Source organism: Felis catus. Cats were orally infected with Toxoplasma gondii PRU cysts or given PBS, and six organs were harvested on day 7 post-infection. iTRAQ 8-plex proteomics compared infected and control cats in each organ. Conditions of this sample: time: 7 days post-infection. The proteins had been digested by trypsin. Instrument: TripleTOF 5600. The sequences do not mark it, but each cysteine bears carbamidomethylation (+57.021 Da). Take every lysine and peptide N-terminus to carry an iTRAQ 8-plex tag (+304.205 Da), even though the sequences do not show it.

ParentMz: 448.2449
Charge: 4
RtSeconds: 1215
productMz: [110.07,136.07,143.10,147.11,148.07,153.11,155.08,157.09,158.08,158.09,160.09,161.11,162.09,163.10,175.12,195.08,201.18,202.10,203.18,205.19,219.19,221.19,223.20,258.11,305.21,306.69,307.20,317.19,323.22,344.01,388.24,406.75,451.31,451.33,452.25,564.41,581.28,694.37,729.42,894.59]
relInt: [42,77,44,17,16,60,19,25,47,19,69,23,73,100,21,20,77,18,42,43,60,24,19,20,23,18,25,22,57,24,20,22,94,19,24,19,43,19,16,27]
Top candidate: M(+15.99)ELQEM(+15.99)QLK (prob. 45%) or M(+15.99)EIQEM(+15.99)QLK (prob. 45%)
The I/L forms fit the peaks equally well.
Measured neutral mass: 1788.950 Da
Peaks accounted for (first sequence):
451.31  y1
564.41  y2
452.25  b1
581.28  b2
694.37  b3
305.21  tag ion